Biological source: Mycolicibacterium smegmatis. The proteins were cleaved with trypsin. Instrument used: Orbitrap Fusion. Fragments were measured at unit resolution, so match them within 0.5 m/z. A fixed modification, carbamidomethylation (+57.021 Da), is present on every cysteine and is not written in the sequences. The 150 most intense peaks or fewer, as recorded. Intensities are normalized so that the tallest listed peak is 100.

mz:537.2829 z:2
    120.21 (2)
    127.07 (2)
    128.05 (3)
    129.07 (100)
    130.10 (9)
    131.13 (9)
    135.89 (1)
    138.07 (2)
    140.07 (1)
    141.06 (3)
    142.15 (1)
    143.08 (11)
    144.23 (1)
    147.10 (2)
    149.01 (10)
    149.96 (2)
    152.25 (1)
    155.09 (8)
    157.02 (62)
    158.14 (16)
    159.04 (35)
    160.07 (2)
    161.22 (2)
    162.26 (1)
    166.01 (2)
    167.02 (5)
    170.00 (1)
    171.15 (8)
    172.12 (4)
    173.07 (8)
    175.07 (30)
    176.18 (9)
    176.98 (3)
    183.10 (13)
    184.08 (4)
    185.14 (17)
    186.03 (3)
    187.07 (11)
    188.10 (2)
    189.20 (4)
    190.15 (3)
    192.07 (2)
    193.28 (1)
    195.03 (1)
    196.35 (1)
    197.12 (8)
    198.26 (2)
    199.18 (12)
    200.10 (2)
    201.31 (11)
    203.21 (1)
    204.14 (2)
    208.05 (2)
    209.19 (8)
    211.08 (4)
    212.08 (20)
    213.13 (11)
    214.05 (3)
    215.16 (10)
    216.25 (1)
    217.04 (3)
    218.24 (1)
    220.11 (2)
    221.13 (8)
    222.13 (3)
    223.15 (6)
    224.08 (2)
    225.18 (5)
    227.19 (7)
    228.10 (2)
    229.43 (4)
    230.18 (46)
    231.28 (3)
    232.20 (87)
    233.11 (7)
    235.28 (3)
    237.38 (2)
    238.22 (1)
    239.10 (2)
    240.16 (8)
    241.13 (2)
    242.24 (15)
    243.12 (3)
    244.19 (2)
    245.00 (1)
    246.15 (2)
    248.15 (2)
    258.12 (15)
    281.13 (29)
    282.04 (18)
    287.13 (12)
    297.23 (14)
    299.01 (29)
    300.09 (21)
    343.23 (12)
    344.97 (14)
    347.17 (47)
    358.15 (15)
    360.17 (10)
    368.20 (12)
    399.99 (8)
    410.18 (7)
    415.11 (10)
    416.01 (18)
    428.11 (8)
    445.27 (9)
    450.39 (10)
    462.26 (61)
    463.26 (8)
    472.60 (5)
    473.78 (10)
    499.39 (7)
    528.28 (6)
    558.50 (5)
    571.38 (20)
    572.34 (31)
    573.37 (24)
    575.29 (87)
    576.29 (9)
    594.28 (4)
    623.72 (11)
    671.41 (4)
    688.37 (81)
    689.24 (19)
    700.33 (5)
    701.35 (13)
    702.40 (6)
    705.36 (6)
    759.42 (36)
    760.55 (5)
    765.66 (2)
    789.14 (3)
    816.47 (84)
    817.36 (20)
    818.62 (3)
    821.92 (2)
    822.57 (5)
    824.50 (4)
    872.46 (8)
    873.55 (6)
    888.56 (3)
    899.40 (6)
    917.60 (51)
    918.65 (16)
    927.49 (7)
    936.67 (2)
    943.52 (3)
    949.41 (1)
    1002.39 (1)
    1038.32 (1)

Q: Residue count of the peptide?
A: Residue count: 11.

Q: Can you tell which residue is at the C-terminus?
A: Arginine, i.e. R.

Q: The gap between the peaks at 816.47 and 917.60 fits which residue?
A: Gap of 101.13 observed, consistent with residue mass 101.05 for threonine (T).

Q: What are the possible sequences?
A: GVTGALIDDGR
Posterior probability: 0.99

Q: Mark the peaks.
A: 129.07 [a2], 232.20 [y2], 575.29 [y5], 816.47 [y8], 688.37 [y6], 157.02 [b2], 462.26 [y4], 917.60 [y9], 347.17 [y3], 230.18 [a3], 759.42 [y7], 175.07 [y1], 817.36 [y8 isotope], 689.24 [y6 isotope], 918.65 [y9 isotope], 258.12 [b3], 297.23 [b4-H2O], 344.97 [y6++], 287.13 [a4], 368.20 [b5-H2O], 215.16 [y2-NH3], 576.29 [y5 isotope], 240.16 [b3-H2O], 463.26 [y4 isotope], 499.39 [b6], 760.55 [y7 isotope], 824.50 [b9-H2O], 671.41 [y6-NH3], 594.28 [b7-H2O]

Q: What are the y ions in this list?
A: y1, y2, y3, y4, y5, y6, y7, y8 and y9.

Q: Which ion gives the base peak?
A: What appears at m/z 129.07 is a2, namely the first 2 residues (GV), charge 1+, minus CO.

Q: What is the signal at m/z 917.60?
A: At m/z 917.60 the ion is y9, which denotes the last 9 residues (TGALIDDGR), charge 1+.

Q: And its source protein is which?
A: Succinate semialdehyde dehydrogenase (MSMEI_5386, I7G7Z8), residues 215 to 225.